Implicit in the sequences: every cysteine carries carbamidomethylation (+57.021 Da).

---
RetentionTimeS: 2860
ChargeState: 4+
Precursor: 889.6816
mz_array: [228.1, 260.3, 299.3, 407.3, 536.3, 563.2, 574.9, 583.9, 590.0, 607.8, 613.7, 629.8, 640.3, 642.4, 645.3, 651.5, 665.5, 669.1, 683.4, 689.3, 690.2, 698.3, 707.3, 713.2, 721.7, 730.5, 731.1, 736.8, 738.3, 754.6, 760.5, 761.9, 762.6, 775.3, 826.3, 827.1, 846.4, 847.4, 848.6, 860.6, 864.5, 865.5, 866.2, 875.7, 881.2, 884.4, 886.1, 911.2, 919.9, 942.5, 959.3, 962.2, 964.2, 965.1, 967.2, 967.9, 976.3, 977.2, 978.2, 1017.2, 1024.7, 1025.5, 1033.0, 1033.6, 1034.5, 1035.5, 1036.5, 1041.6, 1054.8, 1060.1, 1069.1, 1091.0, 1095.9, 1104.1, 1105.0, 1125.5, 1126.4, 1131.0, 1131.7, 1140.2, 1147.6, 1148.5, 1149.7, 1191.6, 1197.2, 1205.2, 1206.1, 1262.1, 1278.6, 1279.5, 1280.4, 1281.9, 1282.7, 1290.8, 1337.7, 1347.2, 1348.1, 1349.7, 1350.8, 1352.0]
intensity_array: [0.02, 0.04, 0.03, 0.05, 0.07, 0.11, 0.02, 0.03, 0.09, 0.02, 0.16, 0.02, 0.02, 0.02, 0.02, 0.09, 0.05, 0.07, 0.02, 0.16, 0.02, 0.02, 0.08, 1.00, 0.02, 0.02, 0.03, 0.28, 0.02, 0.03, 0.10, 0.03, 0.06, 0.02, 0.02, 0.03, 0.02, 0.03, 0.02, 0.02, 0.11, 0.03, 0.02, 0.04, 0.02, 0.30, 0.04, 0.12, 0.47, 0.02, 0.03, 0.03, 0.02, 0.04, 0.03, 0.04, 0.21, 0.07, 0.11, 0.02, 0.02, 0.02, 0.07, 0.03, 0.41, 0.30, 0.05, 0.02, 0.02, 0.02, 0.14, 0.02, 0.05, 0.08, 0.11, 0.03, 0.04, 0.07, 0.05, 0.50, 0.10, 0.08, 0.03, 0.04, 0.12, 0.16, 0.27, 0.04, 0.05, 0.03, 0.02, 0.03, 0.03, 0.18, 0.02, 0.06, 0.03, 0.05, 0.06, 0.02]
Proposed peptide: QRPREEQAEPDGEEDALNAAAMLGIQAEEFLK - 99%
Mods: none
Chemical formula: C150H239N43O55S
Explained intensity: 30%
Cleavages seen: 13 of 31
Fragment assignments: y2 (260.3), y3 (407.3), y4 (536.3), b9^2 (563.2), b16^3 (613.7), y5 (665.5), b18^3 (689.3), b21^3 (760.5), y7-H2O (846.4), y7-NH3 (847.4), y7 (864.5), y7+i (865.5), b17^2 (976.3), b18^2 (1033.0), y9 (1034.5), y9+i (1035.5), b20^2 (1104.1), y10 (1147.6), y10+i (1148.5), b22^2 (1205.2), y11 (1278.6), y11+i (1279.5), y12 (1349.7)

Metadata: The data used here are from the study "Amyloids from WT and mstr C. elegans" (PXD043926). The sample comes from Caenorhabditis elegans. The study profiles the amyloid proteome of Caenorhabditis elegans, comparing wild-type (N2) worms with an mstr strain. Amyloids were enriched from young adult worms and analysed by bottom-up proteomics. The sample: strain: N2; genotype: wild type; material: whole worms; time: young adult; extract: amyloid enrichment (water-recovered, NaCl-precipitated insoluble fraction). Proteins were proteolysed with trypsin. Instrument used: Orbitrap Fusion Lumos. Fragmentation used: HCD. Fragment masses are of low resolution, good to about 0.5 m/z.